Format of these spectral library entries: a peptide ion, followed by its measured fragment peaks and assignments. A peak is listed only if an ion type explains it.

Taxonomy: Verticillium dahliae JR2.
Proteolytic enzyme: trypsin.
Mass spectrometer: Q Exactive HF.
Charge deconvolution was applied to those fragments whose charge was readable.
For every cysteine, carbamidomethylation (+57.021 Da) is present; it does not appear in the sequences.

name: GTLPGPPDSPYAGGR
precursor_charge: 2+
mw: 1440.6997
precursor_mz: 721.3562
mz: [127.087,136.076,155.082,175.119,213.086,252.134,254.150,289.163,310.141,464.212,499.738,620.317,707.347,822.373,919.427,1016.481,1073.501,1170.556,1283.639]
intensity: [3.7,1.1,10.3,1.2,1.3,2.2,5.5,2.1,1.3,3.7,1.1,8.1,17.6,4.5,34.3,100.0,24.4,59.7,3.1]
label: ["int. PG-CO","Imm-Y","int. PG","y_1+","int. PD","int. PGP","b_3-H2O+","y_3+","int. PPD","int. PGPPD","y_10-H2O++","y_6+","y_7+","y_8+","y_9+","y_10+","y_11+","y_12+","y_13+"]
ID confidence: secure